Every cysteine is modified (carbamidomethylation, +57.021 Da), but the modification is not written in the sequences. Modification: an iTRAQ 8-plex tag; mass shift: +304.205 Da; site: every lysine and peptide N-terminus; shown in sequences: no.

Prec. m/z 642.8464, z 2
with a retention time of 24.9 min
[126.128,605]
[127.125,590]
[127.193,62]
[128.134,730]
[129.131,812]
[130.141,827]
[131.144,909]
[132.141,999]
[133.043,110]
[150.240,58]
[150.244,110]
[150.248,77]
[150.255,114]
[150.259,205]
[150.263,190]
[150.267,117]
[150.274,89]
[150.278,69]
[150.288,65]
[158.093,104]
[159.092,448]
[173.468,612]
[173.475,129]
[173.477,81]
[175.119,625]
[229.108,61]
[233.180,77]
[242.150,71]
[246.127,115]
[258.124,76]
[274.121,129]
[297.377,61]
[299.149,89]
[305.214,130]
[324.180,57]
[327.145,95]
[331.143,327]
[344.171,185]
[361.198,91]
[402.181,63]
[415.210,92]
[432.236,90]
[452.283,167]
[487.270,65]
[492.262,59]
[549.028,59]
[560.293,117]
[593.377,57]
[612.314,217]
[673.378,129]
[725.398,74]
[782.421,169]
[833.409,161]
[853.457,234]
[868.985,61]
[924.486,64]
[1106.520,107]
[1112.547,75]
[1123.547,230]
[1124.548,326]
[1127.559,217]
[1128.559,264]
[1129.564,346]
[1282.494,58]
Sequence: FCLGAAWR, probability 0.99
Precursor mass error: +2.4 ppm; Protein match: Biotin synthase, mitochondrial (BIO2, P32451); Measured neutral mass: 1283.678 Da; Order not shown by the fragments: none
Assigned peaks: 175.119 y1 +R, 361.198 y2 +W, 432.236 y3 +A, 560.293 y5 +GA, 673.378 y6 +L, 833.409 y7 +C, 452.283 b1 +F, 612.314 b2 +C, 725.398 b3 +L, 782.421 b4 +G, 853.457 b5 +A, 924.486 b6 +A, 158.093 y1-NH3, 344.171 y2-NH3, 415.210 y3-NH3, 242.150 internal-LGA, 331.143 internal-CLG, 402.181 internal-CLGA, 133.043 imm. C(cam), 159.092 imm. W, 305.214 cleaved tag

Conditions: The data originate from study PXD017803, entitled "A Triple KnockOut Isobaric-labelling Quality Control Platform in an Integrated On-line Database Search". Sample source (organism): Saccharomyces cerevisiae. enzyme=trypsin. Method used for fragmentation: HCD.